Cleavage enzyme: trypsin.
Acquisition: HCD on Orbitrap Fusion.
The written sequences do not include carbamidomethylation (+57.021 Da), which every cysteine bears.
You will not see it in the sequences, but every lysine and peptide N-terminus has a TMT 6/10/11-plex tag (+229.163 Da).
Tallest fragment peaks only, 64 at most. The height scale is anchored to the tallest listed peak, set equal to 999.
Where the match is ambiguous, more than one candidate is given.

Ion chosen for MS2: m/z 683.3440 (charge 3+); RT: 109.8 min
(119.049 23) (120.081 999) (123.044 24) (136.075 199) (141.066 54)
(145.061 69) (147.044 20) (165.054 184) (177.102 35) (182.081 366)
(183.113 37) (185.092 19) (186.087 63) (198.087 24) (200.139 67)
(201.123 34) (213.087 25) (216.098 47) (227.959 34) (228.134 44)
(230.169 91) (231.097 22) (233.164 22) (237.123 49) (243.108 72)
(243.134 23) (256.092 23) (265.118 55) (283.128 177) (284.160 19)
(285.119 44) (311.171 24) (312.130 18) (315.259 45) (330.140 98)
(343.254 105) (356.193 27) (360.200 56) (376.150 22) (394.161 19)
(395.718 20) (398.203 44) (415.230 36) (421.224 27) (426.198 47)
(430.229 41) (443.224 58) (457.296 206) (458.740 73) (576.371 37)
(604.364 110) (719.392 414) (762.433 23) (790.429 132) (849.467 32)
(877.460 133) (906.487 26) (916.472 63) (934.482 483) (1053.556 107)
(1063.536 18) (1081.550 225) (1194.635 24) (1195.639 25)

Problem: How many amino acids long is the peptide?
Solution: Number of residues: 17.

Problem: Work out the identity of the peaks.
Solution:
120.08  F immonium
136.08  Y immonium
145.06  internal SG
182.08  y1
183.11  internal IS-H2O
186.09  internal AN
198.09  internal ASG-H2O
200.14  internal NI-CO
201.12  internal IS
213.09  internal ET-H2O
216.10  internal ASG
228.13  internal NI
230.17  intact tag
231.10  internal ET
243.11  internal GAN
243.13  internal IE
265.12  y2-H2O
283.13  y2
315.26  a1
330.14  internal SGAN
343.25  b1
356.19  internal GANI
394.16  y3-H2O
457.30  b2
576.37  a3
604.36  b3
719.39  b4
762.43  a5
790.43  b5
849.47  a6
877.46  b6
906.49  a7
916.47  b7-H2O
934.48  b7
1053.56  a8
1063.54  b8-H2O
1081.55  b8
1194.64  b9
1195.64  b9 13C

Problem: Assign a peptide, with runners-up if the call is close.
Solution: INFDASGFISGANIETY [high, 99%]

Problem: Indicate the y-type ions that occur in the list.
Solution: y1 and y2.